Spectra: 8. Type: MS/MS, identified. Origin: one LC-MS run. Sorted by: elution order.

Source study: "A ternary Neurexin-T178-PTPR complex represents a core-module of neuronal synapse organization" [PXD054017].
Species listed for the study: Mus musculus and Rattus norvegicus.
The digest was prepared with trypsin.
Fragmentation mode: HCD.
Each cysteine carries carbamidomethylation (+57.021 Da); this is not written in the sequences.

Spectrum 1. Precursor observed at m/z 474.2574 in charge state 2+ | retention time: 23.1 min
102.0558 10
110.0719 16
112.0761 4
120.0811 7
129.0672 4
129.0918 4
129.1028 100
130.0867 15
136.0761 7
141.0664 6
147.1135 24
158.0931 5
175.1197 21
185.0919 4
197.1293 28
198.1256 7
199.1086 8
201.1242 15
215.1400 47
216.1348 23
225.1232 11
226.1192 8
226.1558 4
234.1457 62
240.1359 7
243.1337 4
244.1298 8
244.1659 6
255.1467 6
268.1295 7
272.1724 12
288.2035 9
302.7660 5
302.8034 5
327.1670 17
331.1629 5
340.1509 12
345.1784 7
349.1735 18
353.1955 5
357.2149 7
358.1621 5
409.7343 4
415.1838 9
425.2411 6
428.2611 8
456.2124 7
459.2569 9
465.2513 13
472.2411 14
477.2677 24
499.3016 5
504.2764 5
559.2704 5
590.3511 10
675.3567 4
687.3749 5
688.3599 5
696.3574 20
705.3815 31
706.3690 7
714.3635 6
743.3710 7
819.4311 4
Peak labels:
ion	m/z
y1	147.11
y2	234.15
y3	349.17
y4	477.27
y5	590.35
y6	705.38
y6++	353.20
y7++	409.73
b2	243.13
b3	358.16
b6	714.36
y1-H2O	129.10
y1-NH3	130.09
y2-H2O	216.13
y3-H2O	331.16
y4-H2O	459.26
y6-H2O	687.37
y6-NH3	688.36
b2-H2O	225.12
b3-H2O	340.15
b6-H2O	696.36
a1	102.06
a2	215.14
precursor-H2O++	465.25
internal KD	244.13
internal DIK	357.21
internal DIKD	472.24
Peptide: ELDIKDSK
Reliability: confident, 99%
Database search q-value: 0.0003
Order not shown by the fragments: none

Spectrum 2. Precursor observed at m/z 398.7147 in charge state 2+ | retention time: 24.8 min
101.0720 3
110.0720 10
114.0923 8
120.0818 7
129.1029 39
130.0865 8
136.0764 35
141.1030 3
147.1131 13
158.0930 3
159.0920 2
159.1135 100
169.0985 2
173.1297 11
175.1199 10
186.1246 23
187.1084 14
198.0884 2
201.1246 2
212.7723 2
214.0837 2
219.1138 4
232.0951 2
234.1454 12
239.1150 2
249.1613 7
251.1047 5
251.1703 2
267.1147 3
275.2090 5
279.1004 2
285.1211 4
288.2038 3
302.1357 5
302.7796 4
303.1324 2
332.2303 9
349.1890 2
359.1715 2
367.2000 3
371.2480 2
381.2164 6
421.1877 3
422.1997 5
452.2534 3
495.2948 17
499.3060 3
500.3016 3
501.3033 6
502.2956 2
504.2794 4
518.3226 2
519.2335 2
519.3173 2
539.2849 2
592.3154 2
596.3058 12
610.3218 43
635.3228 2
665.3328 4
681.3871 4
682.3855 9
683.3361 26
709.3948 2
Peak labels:
ion	m/z
y1	147.11
y2	234.15
y3	381.22
y4	452.25
y5	539.28
y6	596.31
y7	683.34
b2	201.12
y1-H2O	129.10
y1-NH3	130.09
y7-H2O	665.33
a2	173.13
Imm-F	120.08
Peptide: ISGSAFSK
Reliability: confident, 99%
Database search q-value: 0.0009
Order not shown by the fragments: none

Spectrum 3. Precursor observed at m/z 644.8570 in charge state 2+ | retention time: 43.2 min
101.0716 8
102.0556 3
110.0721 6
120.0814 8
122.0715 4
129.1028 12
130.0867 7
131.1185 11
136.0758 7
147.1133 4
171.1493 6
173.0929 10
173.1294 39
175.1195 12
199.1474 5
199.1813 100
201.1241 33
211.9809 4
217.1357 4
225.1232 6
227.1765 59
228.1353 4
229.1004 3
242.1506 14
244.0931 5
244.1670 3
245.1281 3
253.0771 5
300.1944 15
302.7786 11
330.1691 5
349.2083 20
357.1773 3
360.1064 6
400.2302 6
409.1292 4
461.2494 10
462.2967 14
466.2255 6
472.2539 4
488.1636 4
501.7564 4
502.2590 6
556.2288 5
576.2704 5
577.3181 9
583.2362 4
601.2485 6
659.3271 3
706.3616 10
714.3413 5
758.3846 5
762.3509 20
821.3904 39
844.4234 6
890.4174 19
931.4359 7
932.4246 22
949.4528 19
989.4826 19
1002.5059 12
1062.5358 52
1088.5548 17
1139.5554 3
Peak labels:
ion	m/z
y1	147.11
y3	349.21
y4	462.30
y5	577.32
y6	706.36
y7	821.39
y8	949.45
y9	1062.54
b2	227.18
y1-H2O	129.10
y1-NH3	130.09
y8-H2O	931.44
y8-NH3	932.42
y8-H2O++	466.23
a2	199.18
internal LQ	242.15
internal QD	244.09
internal DIT	330.17
internal LQD	357.18
internal DED	360.11
internal QDED	488.16
Imm-Q	101.07
Imm-E	102.06
Peptide: IILQDEDITTK
Reliability: confident, 99%
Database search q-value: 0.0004
Order not shown by the fragments: none

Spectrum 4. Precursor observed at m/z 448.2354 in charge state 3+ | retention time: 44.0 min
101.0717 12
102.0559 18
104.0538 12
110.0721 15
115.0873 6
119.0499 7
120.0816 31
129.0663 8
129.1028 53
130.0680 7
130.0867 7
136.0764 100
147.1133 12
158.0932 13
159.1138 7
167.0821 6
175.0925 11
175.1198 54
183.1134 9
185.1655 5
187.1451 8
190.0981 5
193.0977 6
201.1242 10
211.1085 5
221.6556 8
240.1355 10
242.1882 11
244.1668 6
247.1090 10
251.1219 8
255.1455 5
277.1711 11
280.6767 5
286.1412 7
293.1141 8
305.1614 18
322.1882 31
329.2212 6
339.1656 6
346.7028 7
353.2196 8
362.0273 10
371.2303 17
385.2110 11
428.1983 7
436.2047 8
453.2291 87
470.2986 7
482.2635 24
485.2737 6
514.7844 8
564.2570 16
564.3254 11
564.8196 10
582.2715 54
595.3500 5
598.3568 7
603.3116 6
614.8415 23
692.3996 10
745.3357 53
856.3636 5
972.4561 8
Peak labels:
ion	m/z
y1	175.12
y2	322.19
y3	453.23
y4	582.27
y5	745.34
y7	972.46
b2	242.19
b3	371.23
b4	470.30
b5	598.36
y1-NH3	158.09
y2-NH3	305.16
y3-NH3	436.20
y4-H2O	564.26
y6-NH3	856.36
y6-H2O++	428.20
b3-H2O	353.22
internal YE	293.11
internal KEVQ	485.27
Imm-Q	101.07
Imm-E	102.06
Imm-M	104.05
Imm-F	120.08
Imm-Y	136.08
Peptide: IKEVQYEMFR
Reliability: confident, 98%
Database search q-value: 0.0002
Order not shown by the fragments: I1-K2

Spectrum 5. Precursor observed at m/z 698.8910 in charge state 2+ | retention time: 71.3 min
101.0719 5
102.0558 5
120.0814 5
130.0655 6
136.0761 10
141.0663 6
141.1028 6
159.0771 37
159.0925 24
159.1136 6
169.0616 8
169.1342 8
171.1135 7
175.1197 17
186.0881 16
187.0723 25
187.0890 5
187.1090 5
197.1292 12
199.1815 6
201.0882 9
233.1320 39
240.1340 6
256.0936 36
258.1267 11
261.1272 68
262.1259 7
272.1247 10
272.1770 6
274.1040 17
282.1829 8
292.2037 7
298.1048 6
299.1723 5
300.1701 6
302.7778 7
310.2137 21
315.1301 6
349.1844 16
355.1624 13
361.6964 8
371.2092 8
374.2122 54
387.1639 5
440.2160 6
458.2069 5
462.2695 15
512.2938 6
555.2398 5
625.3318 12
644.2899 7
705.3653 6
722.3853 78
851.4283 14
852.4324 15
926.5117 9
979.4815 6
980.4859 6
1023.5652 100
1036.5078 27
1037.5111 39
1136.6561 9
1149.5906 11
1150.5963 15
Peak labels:
ion	m/z
y1	175.12
y8	926.51
y9	1023.57
y10	1136.66
b2	261.13
b3	374.21
b2-CH4SO	197.13
b3-CH4SO	310.21
a2	233.13
Imm-F	120.08
Peptide: M(+15.99)LLPSGSLFFLR
Reliability: probable, 90%
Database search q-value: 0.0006
Order not shown by the fragments: M1-L2, S5-L11
Apparently also in the isolation window: DASVAEAWLLGQEPYLSSR/3 at m/z 698.02, with b2 187.07, b3 274.10, y3 349.18, y4 462.27, y5 625.33, b7 644.29, y6 722.39, y7 851.43, y8 979.48, y9 1036.51, y10 1149.59

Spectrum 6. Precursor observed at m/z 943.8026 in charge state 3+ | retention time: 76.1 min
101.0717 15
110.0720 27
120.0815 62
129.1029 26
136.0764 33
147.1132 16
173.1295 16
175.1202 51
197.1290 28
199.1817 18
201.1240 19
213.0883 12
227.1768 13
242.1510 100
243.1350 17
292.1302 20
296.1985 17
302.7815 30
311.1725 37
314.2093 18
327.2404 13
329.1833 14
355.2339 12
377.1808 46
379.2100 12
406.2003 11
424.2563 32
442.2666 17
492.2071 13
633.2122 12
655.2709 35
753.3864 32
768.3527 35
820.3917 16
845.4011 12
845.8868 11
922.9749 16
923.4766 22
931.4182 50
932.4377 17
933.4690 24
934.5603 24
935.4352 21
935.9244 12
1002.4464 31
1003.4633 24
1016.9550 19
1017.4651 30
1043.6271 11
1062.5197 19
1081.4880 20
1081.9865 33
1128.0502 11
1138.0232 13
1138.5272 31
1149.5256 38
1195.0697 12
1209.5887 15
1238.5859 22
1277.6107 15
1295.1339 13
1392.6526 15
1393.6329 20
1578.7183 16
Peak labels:
ion	m/z
y1	175.12
y3	377.18
y4	492.21
y5	655.27
y6	768.35
y7	931.42
y8	1002.45
y9	1149.53
y10	1277.61
y11	1392.65
y12	1578.72
y14++	935.44
y15++	1016.96
y16++	1081.49
y17++	1138.02
b3	242.15
b4	355.23
b5	442.27
b5-H2O	424.26
a2	101.07
a4	327.24
internal LS-CO	173.13
internal LL-CO	199.18
internal LS	201.12
internal LL	227.18
internal IE	243.14
internal YQ	292.13
internal LLS-H2O	296.20
internal LLS	314.21
internal IEY	406.20
Imm-F	120.08
Imm-Y	136.08
y15++ isotope	1017.47
y16++ isotope	1081.99
y17++ isotope	1138.53
Peptide: GALLSLIEYYQWDKFAYLYDSDR
Reliability: confident, 99%
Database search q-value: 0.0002
Order not shown by the fragments: G1-L3, Y10-Q11, S21-D22

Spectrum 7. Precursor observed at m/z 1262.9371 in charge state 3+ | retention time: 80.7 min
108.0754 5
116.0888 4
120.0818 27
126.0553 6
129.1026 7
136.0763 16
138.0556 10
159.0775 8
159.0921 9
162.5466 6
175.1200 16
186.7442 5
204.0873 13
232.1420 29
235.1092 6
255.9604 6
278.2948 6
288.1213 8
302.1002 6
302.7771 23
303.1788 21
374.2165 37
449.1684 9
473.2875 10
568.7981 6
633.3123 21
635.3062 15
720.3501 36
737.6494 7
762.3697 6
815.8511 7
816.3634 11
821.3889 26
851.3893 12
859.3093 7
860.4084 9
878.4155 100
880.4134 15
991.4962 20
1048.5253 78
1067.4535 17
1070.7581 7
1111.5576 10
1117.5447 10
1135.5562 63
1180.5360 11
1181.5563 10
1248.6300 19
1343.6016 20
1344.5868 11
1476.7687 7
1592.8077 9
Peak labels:
ion	m/z
y1	175.12
y2	232.14
y3	303.18
y4	374.22
y5	473.29
y6	633.31
y7	720.35
y8	821.39
y9	878.42
y10	991.50
y11	1048.53
y12	1135.56
y13	1248.63
y15	1476.77
b5	635.31
b7	851.39
b9	1067.45
b10	1180.54
b11	1343.60
b14++	815.85
y9-H2O	860.41
y12-H2O	1117.54
internal TG	159.08
internal SF	235.11
internal TGE	288.12
internal ADD	302.10
internal FADD	449.17
Imm-F	120.08
Imm-Y	136.08
Peptide: KVDEYTDTDLYTGEFLSFADDLLSGLGTSCVAAGR
Reliability: confident, 99%
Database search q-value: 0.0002
Order not shown by the fragments: K1-Y5, T6-D7, T8-D9, T12-E14, F15-D20, D21-L22

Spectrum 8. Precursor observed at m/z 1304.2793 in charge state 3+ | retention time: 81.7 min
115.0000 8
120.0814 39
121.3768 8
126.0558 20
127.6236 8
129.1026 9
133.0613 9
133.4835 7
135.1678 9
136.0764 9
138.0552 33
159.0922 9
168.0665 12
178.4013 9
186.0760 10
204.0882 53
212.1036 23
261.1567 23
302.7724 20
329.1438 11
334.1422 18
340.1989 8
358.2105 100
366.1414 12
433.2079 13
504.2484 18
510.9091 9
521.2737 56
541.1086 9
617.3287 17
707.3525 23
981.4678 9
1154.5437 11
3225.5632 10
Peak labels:
ion	m/z
y2	261.16
y3	358.21
y4	521.27
y5	707.35
y9	1154.54
b3	334.14
b4	433.21
b5	504.25
b6	617.33
b17++	981.47
y1-H2O	129.10
y3-H2O	340.20
internal PN	212.10
internal QEA	329.14
Imm-F	120.08
Imm-Y	136.08
Imm-W	159.09
Peptide: ADFVALLDQFGNHYIQEAVYGFEESCSIWYPNK
Reliability: probable, 90%
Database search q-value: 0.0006
Order not shown by the fragments: A1-F3, L7-E17, A18-E24, S25-I28, N32-K33